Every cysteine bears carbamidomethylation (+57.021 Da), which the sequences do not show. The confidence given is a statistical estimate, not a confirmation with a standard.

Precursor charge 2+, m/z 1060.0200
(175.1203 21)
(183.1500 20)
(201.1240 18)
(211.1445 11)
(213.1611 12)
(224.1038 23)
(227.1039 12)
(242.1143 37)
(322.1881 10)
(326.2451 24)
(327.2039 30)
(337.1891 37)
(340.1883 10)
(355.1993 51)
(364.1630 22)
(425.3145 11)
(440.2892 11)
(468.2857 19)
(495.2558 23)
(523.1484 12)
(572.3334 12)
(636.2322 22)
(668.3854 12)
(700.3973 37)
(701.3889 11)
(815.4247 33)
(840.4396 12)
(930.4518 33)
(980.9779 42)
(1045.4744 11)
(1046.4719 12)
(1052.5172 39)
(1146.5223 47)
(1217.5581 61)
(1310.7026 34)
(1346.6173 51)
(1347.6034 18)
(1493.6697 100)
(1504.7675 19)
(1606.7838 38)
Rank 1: SAPGSLIFEATDDDQHLFR
Confidence: confident
Mass error: +11.2 ppm; Bond coverage: 12 of 18; Neutral mass: 2118.025 Da; Order taken from the database: S1-A2, P3-I7, H16-L17
Interpreted peaks:
mz,ion
175.1203,y1
201.1240,int(SL)
224.1038,int(PGS-H2O)
242.1143,int(PGS)
322.1881,y2
355.1993,int(PGSL)
468.2857,int(PGSLI)
495.2558,b6-H2O
572.3334,y4
700.3973,y5
815.4247,y6
930.4518,y7
980.9779,y17²⁺
1045.4744,y8
1046.4719,y8+i
1146.5223,y9
1217.5581,y10
1346.6173,y11
1493.6697,y12

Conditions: Sample from Homo sapiens. Experimental condition: material: colon mucosa biopsy (sigmoid); clinical group: healthy control; method: nanoLC C18, Q Exactive Plus, positive DDA, label-free. Note that fragmentation was by HCD.